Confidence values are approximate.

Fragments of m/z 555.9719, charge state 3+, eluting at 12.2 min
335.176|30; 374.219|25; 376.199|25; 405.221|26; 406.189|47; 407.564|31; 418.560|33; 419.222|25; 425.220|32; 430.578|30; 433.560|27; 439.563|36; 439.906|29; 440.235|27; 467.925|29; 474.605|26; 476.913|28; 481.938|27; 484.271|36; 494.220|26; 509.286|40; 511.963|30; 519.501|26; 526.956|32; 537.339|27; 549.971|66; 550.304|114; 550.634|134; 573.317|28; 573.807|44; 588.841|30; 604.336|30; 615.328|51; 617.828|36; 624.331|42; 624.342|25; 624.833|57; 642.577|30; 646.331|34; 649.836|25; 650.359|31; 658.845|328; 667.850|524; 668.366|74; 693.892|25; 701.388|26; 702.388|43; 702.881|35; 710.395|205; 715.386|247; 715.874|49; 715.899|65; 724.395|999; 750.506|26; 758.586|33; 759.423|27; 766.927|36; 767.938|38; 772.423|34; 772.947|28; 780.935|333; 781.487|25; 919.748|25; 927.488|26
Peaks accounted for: 573.807: b11^2+ | 624.331: b12^2+ | 667.850: b13^2+ | 724.395: b14^2+ | 780.935: b15^2+ | 615.328: b12-18^2+ | 658.845: b13-18^2+ | 715.386: b14-18^2+ | 715.874: b14-17^2+ | 772.423: b15-17^2+ | 549.971: parent-18^3+ | 550.304: parent-17^3+ | 405.221: int. GPHI | 550.634: parent-17^3+ isotope | 624.833: b12^2+ isotope
Leading candidate: AGPHIKRGNNTTSLLS
Probability: 90%
Alternative assignments: n/a
Calculated monoisotopic mass: 1664.8958 Da | Error: -1.2 ppm | Share of listed intensity explained: 64% | Backbone bonds with an ion: 5 of 15 | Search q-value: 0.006 | Protein match: Cytochrome b-c1 complex subunit 2, mitochondrial (Uqcrc2, Q9DB77) | Residues: 295-310 | Species: Mus musculus | Order not fixed by the main ion series: A1-T11

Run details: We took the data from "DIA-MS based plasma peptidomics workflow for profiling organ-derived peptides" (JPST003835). Organism(s): Mus musculus. Conditions of this sample: material: hippocampus; extract: endogenous peptide extract. Undigested sample; no protease applied. Measurements were performed with timsTOF HT as the instrument.